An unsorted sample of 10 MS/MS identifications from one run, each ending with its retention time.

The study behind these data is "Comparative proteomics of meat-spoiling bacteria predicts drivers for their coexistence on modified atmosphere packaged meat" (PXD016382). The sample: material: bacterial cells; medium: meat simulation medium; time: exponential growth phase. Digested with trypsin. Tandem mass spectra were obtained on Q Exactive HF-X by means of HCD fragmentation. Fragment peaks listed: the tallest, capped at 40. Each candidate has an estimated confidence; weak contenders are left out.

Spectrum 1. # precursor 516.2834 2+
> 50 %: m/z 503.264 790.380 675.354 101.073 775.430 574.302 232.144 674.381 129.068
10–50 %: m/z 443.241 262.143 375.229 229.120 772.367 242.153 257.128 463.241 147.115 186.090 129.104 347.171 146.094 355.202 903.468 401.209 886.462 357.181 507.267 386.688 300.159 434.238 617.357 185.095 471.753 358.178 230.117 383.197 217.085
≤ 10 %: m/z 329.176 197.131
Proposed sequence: AGQTGIEIDK
Certainty: 90%
Ion assignments: 101.073 = a2, 775.430 = y7, 674.381 = y6, 129.068 = b2, 443.241 = y8-H2O++, 262.143 = y2, 375.229 = y3, 229.120 = int. ID, 257.128 = b3, 147.115 = y1, 186.090 = int. GQ, 129.104 = y1-H2O, 401.209 = int. TGIE, 886.462 = y8-NH3, 300.159 = int. GIE, 617.357 = y5, 471.753 = y9-H2O++, 358.178 = b4, 230.117 = int. QT
Probable co-eluting peptide: GALDTAGVDGR, 2+, precursor 516.27. Ions: 232.144 = y2, 242.153 = b3, 347.171 = y3, 357.181 = b4, 503.264 = y5, 574.302 = y6, 675.354 = y7, 790.380 = y8, 903.468 = y9
RT (min): 32.6

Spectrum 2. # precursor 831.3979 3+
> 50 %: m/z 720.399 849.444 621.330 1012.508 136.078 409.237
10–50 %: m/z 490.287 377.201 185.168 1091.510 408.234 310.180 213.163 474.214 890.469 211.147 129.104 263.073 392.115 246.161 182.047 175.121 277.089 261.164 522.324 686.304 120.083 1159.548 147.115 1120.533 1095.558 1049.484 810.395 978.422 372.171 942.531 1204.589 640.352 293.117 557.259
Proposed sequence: DM(ox)ELDKETLLEM(ox)YEVMLMAR
Certainty: 99%
Ion assignments: 720.399 = y6, 849.444 = y7, 621.330 = y5, 1012.508 = y8, 136.078 = Y immonium, 490.287 = y4, 377.201 = y3, 1091.510 = b9, 263.073 = b2, 392.115 = b3, 246.161 = y2, 175.121 = y1, 277.089 = int. M(ox)E, 1159.548 = y9, 1049.484 = b17-H2O++, 978.422 = b8, 1204.589 = b10, 293.117 = int. YE
RT (min): 62.6

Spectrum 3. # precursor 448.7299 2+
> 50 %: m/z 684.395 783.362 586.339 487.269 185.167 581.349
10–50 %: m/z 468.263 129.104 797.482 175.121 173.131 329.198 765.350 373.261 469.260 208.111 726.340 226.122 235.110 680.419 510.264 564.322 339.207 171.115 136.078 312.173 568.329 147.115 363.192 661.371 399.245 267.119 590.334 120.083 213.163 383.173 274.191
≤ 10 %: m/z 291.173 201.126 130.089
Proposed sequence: IGTDFSEK
Certainty: 99%
Ion assignments: 783.362 = y7, 129.104 = y1-H2O, 765.350 = y7-H2O, 726.340 = y6, 510.264 = y4, 171.115 = b2, 147.115 = y1, 363.192 = y3, 120.083 = F immonium, 130.089 = y1-NH3
RT (min): 32.2

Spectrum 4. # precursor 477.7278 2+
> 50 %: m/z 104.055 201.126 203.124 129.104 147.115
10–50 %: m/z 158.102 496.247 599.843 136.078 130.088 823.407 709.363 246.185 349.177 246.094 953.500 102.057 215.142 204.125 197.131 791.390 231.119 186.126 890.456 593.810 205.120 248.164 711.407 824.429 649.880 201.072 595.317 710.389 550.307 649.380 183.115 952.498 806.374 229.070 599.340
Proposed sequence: MNNVFSDK
Certainty: 99%
Ion assignments: 104.055 = M immonium, 129.104 = y1-H2O, 147.115 = y1, 496.247 = y4, 130.088 = y1-NH3, 823.407 = y7, 709.363 = y6, 349.177 = y3, 246.094 = b2, 595.317 = y5, 806.374 = y7-NH3, 229.070 = b2-NH3
RT (min): 35.4

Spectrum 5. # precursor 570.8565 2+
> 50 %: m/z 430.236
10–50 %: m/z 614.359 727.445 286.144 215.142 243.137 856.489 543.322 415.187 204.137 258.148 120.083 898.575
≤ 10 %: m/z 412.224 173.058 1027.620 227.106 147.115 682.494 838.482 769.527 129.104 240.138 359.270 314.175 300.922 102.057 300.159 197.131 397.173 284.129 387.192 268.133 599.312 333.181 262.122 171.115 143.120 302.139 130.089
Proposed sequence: IEESPLIIVK
Certainty: 99%
Ion assignments: 215.142 = a2, 243.137 = b2, 898.575 = y8, 1027.620 = y9, 147.115 = y1, 682.494 = y6, 769.527 = y7, 129.104 = y1-H2O, 359.270 = y3, 102.057 = E immonium, 130.089 = y1-NH3
Probable co-eluting peptide: DGLEIALPEGK, 2+, precursor 571.32. Ions: 173.058 = b2, 204.137 = y2, 286.144 = b3, 333.181 = y3, 415.187 = b4, 430.236 = y4, 543.322 = y5, 599.312 = b6, 614.359 = y6, 727.445 = y7, 856.489 = y8
RT (min): 50.6

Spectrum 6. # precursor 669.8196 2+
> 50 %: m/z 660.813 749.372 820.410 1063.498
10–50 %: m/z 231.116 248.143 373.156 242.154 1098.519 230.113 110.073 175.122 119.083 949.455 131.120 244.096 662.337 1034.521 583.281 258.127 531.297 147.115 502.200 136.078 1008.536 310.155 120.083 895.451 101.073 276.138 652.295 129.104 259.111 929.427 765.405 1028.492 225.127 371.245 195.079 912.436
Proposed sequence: QFNEASMNLER
Certainty: 99%
Ion assignments: 660.813 = p-H2O++, 749.372 = y6, 820.410 = y7, 1063.498 = y9, 248.143 = a2, 373.156 = b3-NH3, 175.122 = y1, 949.455 = y8, 244.096 = int. NE, 662.337 = y5, 258.127 = b2-H2O, 531.297 = y4, 502.200 = b4-NH3, 120.083 = F immonium, 101.073 = a1, 276.138 = b2, 259.111 = b2-NH3
RT (min): 40.5

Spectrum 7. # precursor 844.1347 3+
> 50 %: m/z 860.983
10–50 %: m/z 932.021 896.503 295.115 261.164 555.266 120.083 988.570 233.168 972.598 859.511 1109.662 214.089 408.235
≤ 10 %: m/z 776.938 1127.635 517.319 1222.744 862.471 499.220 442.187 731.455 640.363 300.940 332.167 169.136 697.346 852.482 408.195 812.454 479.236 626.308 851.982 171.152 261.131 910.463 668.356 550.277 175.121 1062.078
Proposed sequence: LFFM(ox)IAAPASGADLHLQTIAALSR
Certainty: 99%
Ion assignments: 860.983 = y17++, 932.021 = y19++, 896.503 = y18++, 295.115 = int. FM(ox), 261.164 = b2, 555.266 = b4, 120.083 = F immonium, 988.570 = y20++, 233.168 = a2, 972.598 = y9, 859.511 = y8, 1109.662 = y10, 408.235 = b3, 776.938 = y15++, 517.319 = y5, 1222.744 = y11, 499.220 = int. PASGAD, 442.187 = int. FFM(ox), 731.455 = y7, 640.363 = a5, 332.167 = int. M(ox)IA, 852.482 = y17-H2O++ M+1, 812.454 = y16++, 479.236 = int. FM(ox)IA, 851.982 = y17-H2O++, 261.131 = int. M(ox)I, 668.356 = b5, 175.121 = y1, 1062.078 = y21++
RT (min): 61.6

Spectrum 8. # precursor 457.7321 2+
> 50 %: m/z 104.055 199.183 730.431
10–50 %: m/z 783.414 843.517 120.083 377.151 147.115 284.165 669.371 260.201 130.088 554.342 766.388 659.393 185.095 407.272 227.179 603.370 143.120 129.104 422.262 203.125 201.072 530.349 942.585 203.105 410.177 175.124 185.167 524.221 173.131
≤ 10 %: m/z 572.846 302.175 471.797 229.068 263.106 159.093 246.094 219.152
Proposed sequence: MNDFFLK
Certainty: 99%
Ion assignments: 104.055 = M immonium, 783.414 = y6, 120.083 = F immonium, 377.151 = int. NDF, 147.115 = y1, 669.371 = y5, 260.201 = y2, 130.088 = y1-NH3, 554.342 = y4, 766.388 = y6-NH3, 407.272 = y3, 129.104 = y1-H2O, 410.177 = int. DFF, 524.221 = int. NDFF, 229.068 = b2-NH3, 263.106 = int. DF, 246.094 = b2
Probable co-eluting peptide: LLTTVIAEINKR, 3+, precursor 457.62. Ions: 227.179 = b2, 530.349 = y4, 659.393 = y5, 730.431 = y6, 843.517 = y7, 942.585 = y8
RT (min): 49.8

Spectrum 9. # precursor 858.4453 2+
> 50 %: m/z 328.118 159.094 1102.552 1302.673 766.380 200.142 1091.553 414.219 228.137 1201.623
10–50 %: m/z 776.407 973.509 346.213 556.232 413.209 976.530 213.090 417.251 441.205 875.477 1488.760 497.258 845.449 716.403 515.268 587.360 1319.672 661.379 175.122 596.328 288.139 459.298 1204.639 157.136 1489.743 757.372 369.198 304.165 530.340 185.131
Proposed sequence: IAPDDIDTVDMAIGAAK
Certainty: 99%
Ion assignments: 328.118 = int. PDD, 766.380 = y15++, 200.142 = y2-H2O, 1091.553 = y11, 776.407 = y8, 346.213 = y4, 556.232 = int. PDDID, 976.530 = y10, 441.205 = int. PDDI, 875.477 = y9, 1319.672 = y13, 661.379 = y7, 459.298 = y5, 1204.639 = y12, 157.136 = a2, 757.372 = y15-H2O++, 530.340 = y6, 185.131 = b2
Probable co-eluting peptide: NLWTVEQEEAVIER, 2+, precursor 858.45. Ions: 175.122 = y1, 228.137 = b2, 304.165 = y2, 414.219 = b3, 417.251 = y3, 515.268 = b4, 587.360 = y5, 716.403 = y6, 845.449 = y7, 973.509 = y8, 1102.552 = y9, 1201.623 = y10, 1302.673 = y11, 1488.760 = y12
RT (min): 53.4

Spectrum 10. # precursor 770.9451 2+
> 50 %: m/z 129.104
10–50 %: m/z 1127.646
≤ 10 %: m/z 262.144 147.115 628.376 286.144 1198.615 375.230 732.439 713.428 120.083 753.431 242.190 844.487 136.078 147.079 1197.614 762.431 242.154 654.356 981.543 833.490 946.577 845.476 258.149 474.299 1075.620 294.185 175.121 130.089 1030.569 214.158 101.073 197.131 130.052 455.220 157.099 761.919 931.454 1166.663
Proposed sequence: DGLKPSVLQEVLDK
Certainty: 99%
Ion assignments: 129.104 = y1-H2O, 1127.646 = y10, 262.144 = y2, 147.115 = y1, 628.376 = y11++, 286.144 = b3, 375.230 = y3, 713.428 = y13++, 844.487 = y7, 762.431 = p-NH3++, 654.356 = int. PSVLQE, 258.149 = a3, 474.299 = y4, 130.089 = y1-NH3, 101.073 = Q immonium, 1166.663 = b11
RT (min): 54.2